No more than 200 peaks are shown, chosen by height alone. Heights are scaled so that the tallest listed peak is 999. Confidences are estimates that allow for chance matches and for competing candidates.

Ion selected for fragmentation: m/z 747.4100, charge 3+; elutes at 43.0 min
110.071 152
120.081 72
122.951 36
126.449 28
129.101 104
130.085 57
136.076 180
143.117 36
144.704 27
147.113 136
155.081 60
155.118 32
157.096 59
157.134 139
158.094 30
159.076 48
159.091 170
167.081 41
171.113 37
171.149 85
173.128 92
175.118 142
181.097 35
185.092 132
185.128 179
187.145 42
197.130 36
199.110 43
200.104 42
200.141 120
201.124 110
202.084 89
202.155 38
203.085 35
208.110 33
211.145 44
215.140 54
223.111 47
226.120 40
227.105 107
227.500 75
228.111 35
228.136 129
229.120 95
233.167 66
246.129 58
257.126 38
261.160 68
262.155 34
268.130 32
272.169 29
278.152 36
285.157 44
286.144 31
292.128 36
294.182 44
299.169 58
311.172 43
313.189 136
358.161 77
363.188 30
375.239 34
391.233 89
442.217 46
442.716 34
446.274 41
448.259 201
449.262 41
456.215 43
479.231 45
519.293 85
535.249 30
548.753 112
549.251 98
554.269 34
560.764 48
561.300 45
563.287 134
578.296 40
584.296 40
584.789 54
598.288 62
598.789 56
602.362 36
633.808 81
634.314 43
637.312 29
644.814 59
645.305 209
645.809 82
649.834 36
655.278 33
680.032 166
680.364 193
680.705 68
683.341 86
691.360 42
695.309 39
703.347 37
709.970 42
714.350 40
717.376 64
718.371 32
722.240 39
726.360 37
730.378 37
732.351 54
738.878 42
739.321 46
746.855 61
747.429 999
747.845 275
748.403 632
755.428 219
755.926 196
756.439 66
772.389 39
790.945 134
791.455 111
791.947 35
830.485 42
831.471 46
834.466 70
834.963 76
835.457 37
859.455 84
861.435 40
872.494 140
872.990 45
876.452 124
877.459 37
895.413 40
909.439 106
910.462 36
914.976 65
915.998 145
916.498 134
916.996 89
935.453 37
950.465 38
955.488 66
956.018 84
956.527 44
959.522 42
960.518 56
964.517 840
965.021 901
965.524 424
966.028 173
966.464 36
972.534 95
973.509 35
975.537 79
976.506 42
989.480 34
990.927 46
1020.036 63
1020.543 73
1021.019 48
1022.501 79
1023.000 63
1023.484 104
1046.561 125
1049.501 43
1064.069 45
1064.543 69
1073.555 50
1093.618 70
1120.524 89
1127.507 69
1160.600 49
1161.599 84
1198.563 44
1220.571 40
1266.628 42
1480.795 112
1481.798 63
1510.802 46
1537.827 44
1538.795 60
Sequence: IAQPSYAPARPASALNLAGPFK [0.99]
Modifications: none
Explained intensity: 34%
Cleavages seen: 13 of 21
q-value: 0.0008
Species: Bos taurus
Measured neutral mass: 2239.208 Da
Peaks accounted for: 120.081 immonium F, 129.101 y_1-18, 130.085 y_1-17, 136.076 immonium Y, 147.113 y_1, 157.134 a_2, 185.128 b_2, 226.120 internal AGP, 294.182 y_2, 299.169 internal ALN, 313.189 b_3, 391.233 y_3, 448.259 y_4, 449.262 y_4 isotope, 519.293 y_5, 691.360 b_14(2+), 714.350 b_7-17, 755.428 y_15(2+), 755.926 y_15(2+) isotope, 790.945 y_16(2+), 872.494 y_17(2+), 872.990 y_17(2+) isotope, 915.998 y_18(2+), 916.498 y_18(2+) isotope, 916.996 y_18(2+) 2nd isotope, 956.018 y_19-17(2+), 956.527 y_19-17(2+) isotope, 964.517 y_19(2+), 965.021 y_19(2+) isotope, 965.524 y_19(2+) 2nd isotope, 966.028 y_19(2+) 3rd isotope, 1020.036 y_20-17(2+), 1020.543 y_20-17(2+) isotope, 1064.069 y_21(2+)

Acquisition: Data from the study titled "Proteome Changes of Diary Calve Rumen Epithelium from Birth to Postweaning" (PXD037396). Sample from Bos taurus. Sample conditions: strain: Holstein; material: rumen epithelium. Proteolysis was carried out with trypsin. Recorded with HCD fragmentation (instrument: Q Exactive HF).